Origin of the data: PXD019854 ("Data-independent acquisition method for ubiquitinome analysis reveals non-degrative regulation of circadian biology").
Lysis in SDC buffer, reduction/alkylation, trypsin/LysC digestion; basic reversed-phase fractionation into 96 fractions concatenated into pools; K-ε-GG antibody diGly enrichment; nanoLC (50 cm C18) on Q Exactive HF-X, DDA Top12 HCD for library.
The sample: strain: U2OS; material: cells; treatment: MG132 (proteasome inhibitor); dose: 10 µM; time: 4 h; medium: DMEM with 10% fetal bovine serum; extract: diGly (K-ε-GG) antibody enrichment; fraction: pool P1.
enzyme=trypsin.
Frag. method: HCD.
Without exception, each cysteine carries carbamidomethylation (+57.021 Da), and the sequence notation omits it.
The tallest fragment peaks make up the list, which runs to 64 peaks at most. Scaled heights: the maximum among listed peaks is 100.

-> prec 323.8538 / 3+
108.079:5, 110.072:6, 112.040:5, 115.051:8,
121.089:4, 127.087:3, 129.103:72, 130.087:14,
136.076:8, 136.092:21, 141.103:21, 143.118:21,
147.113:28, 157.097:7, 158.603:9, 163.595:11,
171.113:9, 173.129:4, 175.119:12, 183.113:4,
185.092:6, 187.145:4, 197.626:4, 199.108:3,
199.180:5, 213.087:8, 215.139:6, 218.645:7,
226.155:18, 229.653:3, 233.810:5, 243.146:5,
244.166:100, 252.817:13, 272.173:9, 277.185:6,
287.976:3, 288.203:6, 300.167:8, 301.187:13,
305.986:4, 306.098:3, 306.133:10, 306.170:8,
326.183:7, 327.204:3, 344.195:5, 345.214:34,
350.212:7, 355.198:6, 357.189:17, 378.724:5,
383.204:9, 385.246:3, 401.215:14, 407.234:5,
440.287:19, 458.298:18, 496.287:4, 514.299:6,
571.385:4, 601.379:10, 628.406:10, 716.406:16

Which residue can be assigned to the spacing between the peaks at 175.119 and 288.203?
They sit 113.084 apart, and that matches leucine or isoleucine (L/I) (residue mass 113.084).

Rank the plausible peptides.
GVPDAK[+114.0429]IR [0.95]

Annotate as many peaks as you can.
175.119,y1
288.203,y2
601.379,y4
716.406,y5
407.234,y6++
157.097,b2
136.092,y2-NH3++
129.103,a2
226.155,a3

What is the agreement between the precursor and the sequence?
Taking 323.8541 as the calculated m/z, the error equals -0.8 ppm.